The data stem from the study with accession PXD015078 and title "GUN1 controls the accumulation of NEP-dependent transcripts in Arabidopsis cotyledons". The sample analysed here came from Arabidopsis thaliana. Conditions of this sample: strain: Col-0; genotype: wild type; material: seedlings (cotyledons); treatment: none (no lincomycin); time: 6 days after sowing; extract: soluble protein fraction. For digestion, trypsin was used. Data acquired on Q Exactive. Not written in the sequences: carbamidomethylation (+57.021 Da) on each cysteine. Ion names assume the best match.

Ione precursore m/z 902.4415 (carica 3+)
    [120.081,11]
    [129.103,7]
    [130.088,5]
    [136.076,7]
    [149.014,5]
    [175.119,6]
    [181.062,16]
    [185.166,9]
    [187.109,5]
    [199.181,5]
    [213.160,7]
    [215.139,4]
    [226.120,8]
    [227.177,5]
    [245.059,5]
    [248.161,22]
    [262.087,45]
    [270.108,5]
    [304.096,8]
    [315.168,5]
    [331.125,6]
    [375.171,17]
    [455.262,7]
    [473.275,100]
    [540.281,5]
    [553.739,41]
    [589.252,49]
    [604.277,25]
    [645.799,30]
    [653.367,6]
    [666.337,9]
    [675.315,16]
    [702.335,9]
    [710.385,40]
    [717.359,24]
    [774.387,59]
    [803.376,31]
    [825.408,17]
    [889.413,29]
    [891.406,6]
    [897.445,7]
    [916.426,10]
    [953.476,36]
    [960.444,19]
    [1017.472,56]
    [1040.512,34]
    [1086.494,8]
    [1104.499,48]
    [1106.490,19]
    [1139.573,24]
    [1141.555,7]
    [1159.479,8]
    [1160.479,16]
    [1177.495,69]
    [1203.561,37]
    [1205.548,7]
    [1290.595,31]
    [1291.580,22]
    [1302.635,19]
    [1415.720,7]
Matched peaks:
248.16	y2 +TK
473.28	y4 +PQ
717.36	y6 +PM(+15.99)
774.39	y7 +G
889.41	y8 +D
960.44	y9 +A
1017.47	y10 +G
1104.50	y11 +S
1203.56	y12 +V
1302.64	y13 +V
1415.72	y14 +L
262.09	b2 +NM(+15.99)
375.17	b3 +I
604.28	b6 +TGA
675.32	b7 +A
803.38	b8 +Q
1177.50	b12
1290.60	b13 +I
129.10	y1-H2O
130.09	y1-NH3
455.26	y4-H2O
653.37	y6-CH4SO
710.39	y7-CH4SO
825.41	y8-CH4SO
953.48	y10-CH4SO
1086.49	y11-H2O
1139.57	y12-CH4SO
245.06	b2-NH3
540.28	b6-CH4SO
1159.48	b12-H2O
1160.48	b12-NH3
185.17	internal LV-CO
187.11	internal VS
199.18	internal IL-CO
213.16	internal LV
215.14	internal IT
226.12	internal PQ
227.18	internal IL
270.11	internal DGP
304.10	internal MDG
315.17	internal VSGA
331.13	internal SGAD
Top hit: NM(+15.99)ITGAAQMDGAILVVSGADGPM(+15.99)PQTK - 0.99
Mods: oxidation on M2 and oxidation on M23 | Formula: C112H189N31O40S3 | Theoretical neutral mass: 2704.2870 Da | Mass error: +5.8 ppm | Matched intensity: 76% | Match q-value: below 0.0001 | Neutral mass: 2704.303 Da | Residues whose order the peaks leave open: N1-M2, T4-A6, M9-A12, P22-M23, P24-Q25, T26-K27